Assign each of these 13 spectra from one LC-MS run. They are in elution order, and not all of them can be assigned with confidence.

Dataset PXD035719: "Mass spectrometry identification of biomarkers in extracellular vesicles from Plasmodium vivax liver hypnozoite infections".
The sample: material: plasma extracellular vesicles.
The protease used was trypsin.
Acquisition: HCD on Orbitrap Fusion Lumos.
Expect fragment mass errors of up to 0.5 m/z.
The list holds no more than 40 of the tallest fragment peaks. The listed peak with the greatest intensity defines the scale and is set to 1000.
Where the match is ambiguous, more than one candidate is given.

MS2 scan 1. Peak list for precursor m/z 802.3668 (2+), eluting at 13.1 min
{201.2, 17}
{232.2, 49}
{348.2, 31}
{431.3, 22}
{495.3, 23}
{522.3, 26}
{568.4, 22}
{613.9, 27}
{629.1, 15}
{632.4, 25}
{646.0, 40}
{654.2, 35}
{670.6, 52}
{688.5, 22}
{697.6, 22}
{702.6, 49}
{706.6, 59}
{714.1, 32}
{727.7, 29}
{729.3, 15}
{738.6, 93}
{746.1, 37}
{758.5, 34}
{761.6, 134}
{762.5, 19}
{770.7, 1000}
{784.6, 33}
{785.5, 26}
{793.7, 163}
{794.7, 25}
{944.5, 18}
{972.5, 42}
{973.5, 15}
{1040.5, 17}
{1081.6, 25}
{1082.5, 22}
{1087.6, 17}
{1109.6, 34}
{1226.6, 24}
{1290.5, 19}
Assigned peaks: {"y4": 348.2, "y5": 495.3, "y6": 632.4, "y12": 1290.5, "y12^2+": 646.0, "y13^2+": 702.6, "b2": 201.2, "b5": 522.3, "b9": 972.5, "b10": 1109.6, "a10": 1081.6, "precursor-H2O^2+": 793.7, "b9 M+1": 973.5}
Suggested sequence: LSIGEGQQHHM[+15.9949]GGSK, carrying a sodium ion in place of a proton (+21.982 Da) at an undetermined site, 90%

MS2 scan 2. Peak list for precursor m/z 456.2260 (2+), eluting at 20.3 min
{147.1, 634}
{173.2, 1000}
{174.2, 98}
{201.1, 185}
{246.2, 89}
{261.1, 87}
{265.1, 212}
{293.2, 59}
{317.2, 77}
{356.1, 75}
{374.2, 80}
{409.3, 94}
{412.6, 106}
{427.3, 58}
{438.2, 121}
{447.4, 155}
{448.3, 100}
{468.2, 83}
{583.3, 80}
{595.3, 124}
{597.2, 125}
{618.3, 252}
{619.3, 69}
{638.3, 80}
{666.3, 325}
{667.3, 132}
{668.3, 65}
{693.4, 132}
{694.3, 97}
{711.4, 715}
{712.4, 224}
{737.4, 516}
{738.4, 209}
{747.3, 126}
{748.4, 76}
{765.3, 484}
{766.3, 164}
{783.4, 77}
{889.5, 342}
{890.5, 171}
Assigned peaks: {"y1": 147.1, "y2": 246.2, "y3": 317.2, "y4": 468.2, "y5": 597.2, "y6": 711.4, "y6^2+": 356.1, "b2": 201.1, "b5": 595.3, "b6": 666.3, "b7": 765.3, "y6-H2O": 693.4, "b4-NH3": 427.3, "b7-H2O": 747.3, "a2": 173.2, "a6": 638.3, "a7": 737.4, "precursor-H2O^2+": 447.4, "b6 M+1": 667.3, "y6 M+1": 712.4, "b7 M+1": 766.3}
Suggested sequence: SLNEEAVK plus a sodium ion in place of a proton (+21.982 Da), site not determined, 90%

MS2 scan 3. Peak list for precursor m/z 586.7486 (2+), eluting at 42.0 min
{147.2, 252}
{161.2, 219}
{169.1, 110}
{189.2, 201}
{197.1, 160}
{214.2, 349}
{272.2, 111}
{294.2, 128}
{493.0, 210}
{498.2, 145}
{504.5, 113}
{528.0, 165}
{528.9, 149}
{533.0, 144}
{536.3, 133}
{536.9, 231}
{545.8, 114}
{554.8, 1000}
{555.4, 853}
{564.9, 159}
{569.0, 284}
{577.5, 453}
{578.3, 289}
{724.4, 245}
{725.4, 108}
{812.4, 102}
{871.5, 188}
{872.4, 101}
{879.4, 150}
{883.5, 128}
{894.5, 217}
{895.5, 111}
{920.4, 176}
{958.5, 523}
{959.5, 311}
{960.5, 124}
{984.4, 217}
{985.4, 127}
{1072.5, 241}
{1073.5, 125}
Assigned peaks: {"y1": 147.2, "y2": 294.2, "y6": 812.4, "y7": 883.5, "y8": 984.4, "y8^2+": 493.0, "y9^2+": 536.3, "b2": 189.2, "b5": 498.2, "b8": 879.4, "b3-H2O": 272.2, "a2": 161.2, "precursor-H2O^2+": 577.5, "y8 M+1": 985.4}
Suggested sequence: TSTADYAM[+15.9949]FK plus a sodium ion in place of a proton (+21.982 Da), site not determined, 90%

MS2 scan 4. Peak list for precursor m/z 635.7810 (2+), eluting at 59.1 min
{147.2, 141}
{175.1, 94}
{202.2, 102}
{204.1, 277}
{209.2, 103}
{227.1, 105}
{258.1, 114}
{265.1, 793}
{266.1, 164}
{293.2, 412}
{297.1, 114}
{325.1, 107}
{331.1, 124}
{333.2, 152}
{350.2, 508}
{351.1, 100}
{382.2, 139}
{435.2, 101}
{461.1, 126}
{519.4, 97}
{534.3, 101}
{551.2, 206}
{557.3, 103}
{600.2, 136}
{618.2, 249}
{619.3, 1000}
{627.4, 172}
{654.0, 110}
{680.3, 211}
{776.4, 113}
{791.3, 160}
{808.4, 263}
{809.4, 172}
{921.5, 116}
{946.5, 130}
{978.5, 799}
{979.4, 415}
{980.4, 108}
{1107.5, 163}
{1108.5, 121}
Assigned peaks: {"y1": 147.2, "y2": 204.1, "y3": 333.2, "y4": 551.2, "y5": 680.3, "y6": 808.4, "y7": 921.5, "y8": 978.5, "y9": 1107.5, "b2": 293.2, "b3": 350.2, "y4-NH3": 534.3, "y6-NH3": 791.3, "a2": 265.1, "a4": 435.2, "b3 M+1": 351.1, "y6 M+1": 809.4, "y8 M+1": 979.4, "y9 M+1": 1108.5}
Suggested sequence: YEGLQEW[+31.9898]EGK, 90%
Chemical formula: C56H79N13O21
Bonds covered: 9 of 9

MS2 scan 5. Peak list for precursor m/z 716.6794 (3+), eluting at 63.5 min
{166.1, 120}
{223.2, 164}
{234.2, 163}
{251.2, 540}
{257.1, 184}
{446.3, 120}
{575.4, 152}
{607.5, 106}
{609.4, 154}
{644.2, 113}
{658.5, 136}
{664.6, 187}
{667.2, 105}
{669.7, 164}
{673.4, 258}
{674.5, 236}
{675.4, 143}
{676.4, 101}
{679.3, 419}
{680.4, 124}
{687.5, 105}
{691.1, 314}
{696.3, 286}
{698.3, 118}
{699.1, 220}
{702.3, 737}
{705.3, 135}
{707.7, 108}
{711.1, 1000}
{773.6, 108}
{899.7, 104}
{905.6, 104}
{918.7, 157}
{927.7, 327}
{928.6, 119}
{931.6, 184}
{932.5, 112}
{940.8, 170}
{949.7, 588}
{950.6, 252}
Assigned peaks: {"y4": 446.3, "y5": 575.4, "y7": 773.6, "y9": 931.6, "y17^2+": 949.7, "b2": 251.2, "b10^2+": 609.4, "a2": 223.2, "y18^3+ or b12-H2O^2+": 679.3, "precursor-H2O^3+": 711.1, "y9 M+1": 932.5}
Suggested sequence: LHTEAQIQEEGTVVELTGR with a calcium ion in place of two protons (+37.947 Da); the site is not settled, 40%

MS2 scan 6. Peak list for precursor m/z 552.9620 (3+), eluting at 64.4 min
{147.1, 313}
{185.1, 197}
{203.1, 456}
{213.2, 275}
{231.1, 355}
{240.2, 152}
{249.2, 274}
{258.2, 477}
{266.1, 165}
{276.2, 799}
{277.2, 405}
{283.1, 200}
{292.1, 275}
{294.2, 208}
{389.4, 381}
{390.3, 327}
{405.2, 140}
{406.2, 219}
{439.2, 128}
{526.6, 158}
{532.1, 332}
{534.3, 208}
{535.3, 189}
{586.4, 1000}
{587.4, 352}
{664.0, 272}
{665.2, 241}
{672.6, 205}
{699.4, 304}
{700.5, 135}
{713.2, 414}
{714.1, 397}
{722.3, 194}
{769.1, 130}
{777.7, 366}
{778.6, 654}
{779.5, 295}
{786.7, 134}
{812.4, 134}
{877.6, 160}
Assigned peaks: {"y1": 147.1, "y2": 276.2, "y3": 389.4, "y6": 777.7, "y12^2+": 722.3, "b2": 213.2, "b7": 778.6, "a2": 185.1, "b7 M+1": 779.5}
Suggested sequence: VIDHAIETEKMIEK as its M+1 isotope, 80%

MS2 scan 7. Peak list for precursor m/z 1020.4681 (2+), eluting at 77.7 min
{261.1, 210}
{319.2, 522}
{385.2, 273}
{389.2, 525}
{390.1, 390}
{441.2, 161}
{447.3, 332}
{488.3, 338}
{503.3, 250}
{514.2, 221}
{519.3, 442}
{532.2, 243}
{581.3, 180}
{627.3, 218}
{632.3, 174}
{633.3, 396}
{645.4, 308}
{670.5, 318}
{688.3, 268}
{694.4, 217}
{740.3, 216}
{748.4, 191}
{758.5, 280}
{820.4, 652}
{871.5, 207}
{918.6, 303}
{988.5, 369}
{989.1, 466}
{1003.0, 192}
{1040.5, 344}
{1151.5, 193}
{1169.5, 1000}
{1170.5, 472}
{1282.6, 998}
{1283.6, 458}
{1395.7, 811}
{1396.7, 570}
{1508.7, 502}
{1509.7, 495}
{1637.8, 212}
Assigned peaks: {"y3": 319.2, "y4": 447.3, "y5": 633.3, "y6": 748.4, "y8": 1040.5, "y9": 1169.5, "y10": 1282.6, "y11": 1395.7, "y12": 1508.7, "y13": 1637.8, "y15^2+": 918.6, "b5": 532.2, "b6": 645.4, "b7": 758.5, "b8": 871.5, "y9-H2O": 1151.5, "b4-H2O": 385.2, "b5-H2O": 514.2, "b6-H2O": 627.3, "b7-H2O": 740.3, "y9 M+1": 1170.5, "y10 M+1": 1283.6, "y11 M+1": 1396.7, "y12 M+1": 1509.7}
Suggested sequence: M[+15.9949]GPTELLIEM[+31.9898]EDWKGDK, 80%

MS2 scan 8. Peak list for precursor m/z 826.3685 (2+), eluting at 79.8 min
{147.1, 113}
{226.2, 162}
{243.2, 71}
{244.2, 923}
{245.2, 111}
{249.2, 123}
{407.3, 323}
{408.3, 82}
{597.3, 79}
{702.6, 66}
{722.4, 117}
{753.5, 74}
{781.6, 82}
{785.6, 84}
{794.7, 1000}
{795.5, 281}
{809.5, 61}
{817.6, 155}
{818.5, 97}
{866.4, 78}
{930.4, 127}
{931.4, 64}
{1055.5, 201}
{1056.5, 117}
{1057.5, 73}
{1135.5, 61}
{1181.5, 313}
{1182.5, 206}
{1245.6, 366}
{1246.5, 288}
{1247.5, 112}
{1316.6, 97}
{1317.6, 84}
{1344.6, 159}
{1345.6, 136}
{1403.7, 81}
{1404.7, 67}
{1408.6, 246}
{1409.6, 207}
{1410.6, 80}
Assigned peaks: {"y1": 147.1, "y2": 244.2, "y3": 407.3, "y6": 722.4, "y9": 1055.5, "y11": 1316.6, "y12": 1403.7, "y12^2+": 702.6, "b2": 249.2, "b5": 597.3, "b8": 930.4, "b11": 1245.6, "b12": 1408.6, "y2-H2O": 226.2, "precursor-H2O^2+": 817.6, "y3 M+1": 408.3, "b8 M+1": 931.4, "y9 M+1": 1056.5, "b11 M+1": 1246.5, "y11 M+1": 1317.6, "y12 M+1": 1404.7, "b12 M+1": 1409.6}
Suggested sequence: M[+15.9949]TSNFPVDLSDYPK and a sodium ion in place of a proton (+21.982 Da), position not fixed by the fragments, 90%

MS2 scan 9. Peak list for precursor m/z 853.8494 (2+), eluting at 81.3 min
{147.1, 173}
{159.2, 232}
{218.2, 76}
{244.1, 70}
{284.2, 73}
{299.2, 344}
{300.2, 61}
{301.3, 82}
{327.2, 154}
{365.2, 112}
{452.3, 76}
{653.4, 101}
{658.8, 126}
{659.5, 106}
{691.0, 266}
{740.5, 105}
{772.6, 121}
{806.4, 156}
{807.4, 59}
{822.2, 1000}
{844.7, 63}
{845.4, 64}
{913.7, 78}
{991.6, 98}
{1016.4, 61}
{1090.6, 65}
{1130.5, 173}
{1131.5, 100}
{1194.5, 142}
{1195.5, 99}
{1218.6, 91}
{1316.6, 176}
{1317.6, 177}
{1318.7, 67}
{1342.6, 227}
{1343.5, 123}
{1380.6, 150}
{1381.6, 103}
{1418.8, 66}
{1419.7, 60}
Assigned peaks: {"y1": 147.1, "y2": 218.2, "y3": 365.2, "y10": 1194.5, "y11": 1380.6, "y11^2+": 691.0, "y12^2+": 772.6, "b2": 327.2, "b10": 1342.6, "a2": 299.2, "Imm-W": 159.2, "y10 M+1": 1195.5, "b10 M+1": 1343.5, "y11 M+1": 1381.6}
Suggested sequence: YYWGGQYTWDM[+15.9949]AK with a sodium ion in place of a proton (+21.982 Da) (unlocalised), 90%

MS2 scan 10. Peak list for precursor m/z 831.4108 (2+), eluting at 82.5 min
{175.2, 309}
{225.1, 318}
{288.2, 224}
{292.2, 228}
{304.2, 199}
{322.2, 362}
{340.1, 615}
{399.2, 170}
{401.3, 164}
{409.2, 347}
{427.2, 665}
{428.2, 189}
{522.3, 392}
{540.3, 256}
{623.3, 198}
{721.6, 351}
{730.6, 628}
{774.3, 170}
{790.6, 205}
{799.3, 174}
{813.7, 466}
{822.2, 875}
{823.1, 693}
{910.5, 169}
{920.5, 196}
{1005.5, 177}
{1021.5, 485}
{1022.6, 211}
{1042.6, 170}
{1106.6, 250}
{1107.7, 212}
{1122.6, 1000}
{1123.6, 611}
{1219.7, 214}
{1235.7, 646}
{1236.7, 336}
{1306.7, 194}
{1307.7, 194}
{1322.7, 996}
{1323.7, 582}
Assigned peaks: {"y1": 175.2, "y2": 288.2, "y3": 401.3, "y7": 920.5, "y8": 1021.5, "y9": 1122.6, "y10": 1235.7, "y11": 1322.7, "y12^2+": 730.6, "y13^2+": 774.3, "b3": 340.1, "b4": 427.2, "b5": 540.3, "b3-H2O": 322.2, "b4-H2O": 409.2, "b5-H2O": 522.3, "b6-H2O": 623.3, "a4": 399.2, "precursor-H2O^2+": 822.2, "b4 M+1": 428.2, "y8 M+1": 1022.6, "y9 M+1": 1123.6, "y10 M+1": 1236.7, "y11 M+1": 1323.7}
Suggested sequence: DSHSLTTNIM[+31.9898]EILR, 85%
Chemical formula: C68H116N20O26S
Bonds covered: 10 of 13

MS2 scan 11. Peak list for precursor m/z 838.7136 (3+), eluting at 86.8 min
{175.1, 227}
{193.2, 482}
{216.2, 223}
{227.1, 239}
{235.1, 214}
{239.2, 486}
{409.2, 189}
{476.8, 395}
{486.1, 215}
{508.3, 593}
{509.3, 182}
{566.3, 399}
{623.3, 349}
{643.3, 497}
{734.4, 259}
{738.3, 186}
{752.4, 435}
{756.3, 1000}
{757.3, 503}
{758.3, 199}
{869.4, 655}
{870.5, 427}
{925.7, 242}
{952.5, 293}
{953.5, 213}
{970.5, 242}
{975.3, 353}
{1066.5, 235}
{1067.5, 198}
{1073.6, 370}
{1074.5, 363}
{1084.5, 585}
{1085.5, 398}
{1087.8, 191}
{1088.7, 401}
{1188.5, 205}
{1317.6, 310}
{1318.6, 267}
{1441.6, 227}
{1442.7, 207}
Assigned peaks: {"y2": 193.2, "y5": 566.3, "y10": 1073.6, "y11": 1188.5, "y12": 1317.6, "b2": 239.2, "b6": 643.3, "b7": 756.3, "b8": 869.4, "b9": 970.5, "b9^2+": 486.1, "b10": 1084.5, "b13": 1441.6, "b17^2+": 925.7, "b18^2+": 975.3, "b20^2+": 1087.8, "y2-H2O": 175.1, "b7-H2O": 738.3, "b9-H2O": 952.5, "b10-H2O": 1066.5, "b7 M+1": 757.3, "b8 M+1": 870.5, "b9-H2O M+1": 953.5, "b10 M+1": 1085.5, "y12 M+1": 1318.6, "b13 M+1": 1442.7}
Suggested sequence: THSDSDILTNIEDPSSHVPEFSS, 99%
Chemical formula: C106H160N28O43
Bonds covered: 13 of 22
Specificity: one end was not made by the enzyme

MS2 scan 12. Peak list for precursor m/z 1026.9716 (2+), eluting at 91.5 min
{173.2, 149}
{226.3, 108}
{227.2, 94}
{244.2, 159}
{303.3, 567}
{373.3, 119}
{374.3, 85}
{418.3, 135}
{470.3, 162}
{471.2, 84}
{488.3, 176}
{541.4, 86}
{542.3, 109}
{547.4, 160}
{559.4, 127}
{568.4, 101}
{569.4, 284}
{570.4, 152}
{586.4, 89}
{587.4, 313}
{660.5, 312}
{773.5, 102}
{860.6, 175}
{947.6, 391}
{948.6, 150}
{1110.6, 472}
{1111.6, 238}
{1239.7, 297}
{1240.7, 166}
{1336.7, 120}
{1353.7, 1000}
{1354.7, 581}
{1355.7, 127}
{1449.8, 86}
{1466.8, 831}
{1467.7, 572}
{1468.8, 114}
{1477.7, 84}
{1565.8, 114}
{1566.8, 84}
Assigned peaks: {"y2": 303.3, "y3": 418.3, "y4": 547.4, "y5": 660.5, "y6": 773.5, "y7": 860.6, "y8": 947.6, "y9": 1110.6, "y10": 1239.7, "y11": 1353.7, "y12": 1466.8, "y13": 1565.8, "b2": 244.2, "b3": 373.3, "b4": 488.3, "b5": 587.4, "y11-NH3": 1336.7, "y12-NH3": 1449.8, "b2-H2O": 226.3, "b4-H2O": 470.3, "b5-H2O": 569.4, "a5": 559.4, "y8 M+1": 948.6, "y9 M+1": 1111.6, "y10 M+1": 1240.7, "y11 M+1": 1354.7, "y12 M+1": 1467.7, "y13 M+1": 1566.8}
Suggested sequence: ENEN[+0.9840]VINEYSSILEDQR, 80%; alternatively EN[+0.9840]ENVINEYSSILEDQR, 10%
Same sequence; the site is what is uncertain.

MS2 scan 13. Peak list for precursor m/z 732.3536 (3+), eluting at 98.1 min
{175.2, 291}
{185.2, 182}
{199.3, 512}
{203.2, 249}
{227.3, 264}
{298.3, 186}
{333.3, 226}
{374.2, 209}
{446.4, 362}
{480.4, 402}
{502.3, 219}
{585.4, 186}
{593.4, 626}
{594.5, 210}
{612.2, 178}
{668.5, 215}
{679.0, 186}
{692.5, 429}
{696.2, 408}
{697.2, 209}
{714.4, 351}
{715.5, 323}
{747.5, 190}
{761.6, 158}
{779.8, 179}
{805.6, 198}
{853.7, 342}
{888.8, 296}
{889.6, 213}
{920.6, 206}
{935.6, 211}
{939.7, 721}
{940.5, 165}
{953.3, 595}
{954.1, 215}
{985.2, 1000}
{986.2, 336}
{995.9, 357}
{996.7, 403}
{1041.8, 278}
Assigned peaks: {"y1": 175.2, "y3": 333.3, "y4": 480.4, "y5": 593.4, "y6": 692.5, "y7": 805.6, "y8": 920.6, "y13^2+": 761.6, "y17^2+": 985.2, "y18^2+": 1041.8, "b2": 227.3, "b12^2+": 696.2, "a2": 199.3, "y5 M+1": 594.5}
Suggested sequence: ILGDM[+15.9949]QPGDYFDLVLFGTR with a sodium ion in place of a proton (+21.982 Da); the site is not settled, 70%; alternatively ILGDMQP[+15.9949]GDYFDLVLFGTR and a sodium ion in place of a proton (+21.982 Da), position not fixed by the fragments, 20%
Same sequence; the site is what is uncertain.